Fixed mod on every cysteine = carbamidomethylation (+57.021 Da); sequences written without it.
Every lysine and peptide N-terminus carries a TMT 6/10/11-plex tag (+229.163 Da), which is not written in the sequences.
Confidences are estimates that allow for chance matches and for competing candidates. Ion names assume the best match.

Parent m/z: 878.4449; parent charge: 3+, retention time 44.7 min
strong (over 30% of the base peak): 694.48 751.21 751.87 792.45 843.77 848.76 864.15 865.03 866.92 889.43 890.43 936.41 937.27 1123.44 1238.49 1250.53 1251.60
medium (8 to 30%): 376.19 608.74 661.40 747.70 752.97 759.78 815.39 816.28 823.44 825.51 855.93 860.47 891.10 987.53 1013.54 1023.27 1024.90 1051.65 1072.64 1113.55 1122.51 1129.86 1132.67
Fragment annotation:
  376.19 y1 +K
  661.40 y4 +AVD
  792.45 y5 +M
  889.43 y6 +P
  1132.67 y8 +QD
  823.44 b5
  936.41 b6 +L
  1122.51 b7 +W
  1250.53 b8 +Q
  694.48 b9^2 +H
  751.21 b10^2 +N
  815.39 b11^2 +Q
  1129.86 b17^2
  1013.54 b15-H2O^2
  890.43 y6+i
  937.27 b6+i
Best candidate: TESEFLWQHNQDPMAVDK
Assignment confidence: confident
Modified residues: only the fixed ones; Calculated mass: 2632.2997 Da; Precursor error: +5.0 ppm; Matched intensity: 48%; Protein's organism: Escherichia coli; Neutral mass: 2632.313 Da; Cleavage: one end was not made by the enzyme

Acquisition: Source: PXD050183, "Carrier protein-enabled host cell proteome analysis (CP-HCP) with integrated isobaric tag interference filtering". Origin (species): Escherichia coli. The protease used was trypsin. Spectra from Orbitrap Fusion, fragmentation method CID. Low-resolution MS/MS; allow 0.5 m/z on fragment masses.